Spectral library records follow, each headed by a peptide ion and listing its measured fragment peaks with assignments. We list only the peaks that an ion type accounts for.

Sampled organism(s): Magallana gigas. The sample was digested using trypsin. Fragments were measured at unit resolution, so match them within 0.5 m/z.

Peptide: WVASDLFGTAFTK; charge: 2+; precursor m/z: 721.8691
258.16 | 186 <a2>
286.16 | 185 <b2>
357.32 | 60 <b3>
395.33 | 66 <y3>
466.32 | 78 <y4>
559.22 | 61 <b5>
567.32 | 74 <y5>
624.36 | 297 <y6>
625.36 | 153 <y6 M+1>
672.41 | 95 <b6>
713.10 | 745 <prec-H2O(2+)>
771.45 | 246 <y7>
772.44 | 133 <y7 M+1>
801.45 | 63 <b7-H2O>
819.30 | 146 <b7>
866.57 | 66 <y8-H2O>
884.53 | 148 <y8>
999.47 | 130 <y9>
1000.45 | 78 <y9 M+1>
1086.48 | 224 <y10>
1087.55 | 103 <y10 M+1>
1157.57 | 999 <y11>
1158.58 | 540 <y11 M+1>
Probability correct: 0.99

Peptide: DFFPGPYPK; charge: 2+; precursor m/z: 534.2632
235.16 | 151 <a2>
263.15 | 221 <b2>
329.87 | 33 <y6(2+)>
403.37 | 168 <y7(2+)>
410.26 | 353 <b3>
411.34 | 29 <b3 M+1>
561.41 | 30 <y5>
658.40 | 999 <y6>
659.39 | 157 <y6 M+1>
805.43 | 323 <y7>
824.40 | 44 <b7>
Probability correct: 0.99

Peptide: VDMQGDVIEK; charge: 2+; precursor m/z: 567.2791
215.05 | 82 <b2>
276.17 | 95 <y2>
346.25 | 80 <b3>
389.28 | 108 <y3>
456.20 | 95 <b4-H2O>
460.32 | 999 <y8(2+)>
474.18 | 207 <b4>
488.30 | 62 <y4>
558.37 | 706 <prec-H2O(2+)>
603.34 | 95 <y5>
646.13 | 62 <b6>
660.32 | 848 <y6>
661.33 | 233 <y6 M+1>
788.37 | 384 <y7>
789.39 | 146 <y7 M+1>
919.38 | 406 <y8>
920.40 | 120 <y8 M+1>
987.35 | 91 <b9>
1034.36 | 93 <y9>
Probability correct: 0.99

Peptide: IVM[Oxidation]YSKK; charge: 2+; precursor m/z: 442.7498
185.16 | 200 <a2>
213.15 | 234 <b2>
360.32 | 23 <b3>
362.25 | 13 <y3>
508.29 | 24 <y4-NH3>
525.25 | 57 <y4>
526.25 | 15 <y4 M+1>
672.34 | 999 <y5>
673.33 | 332 <y5 M+1>
771.39 | 30 <y6>
772.49 | 17 <y6 M+1>
Probability correct: 0.98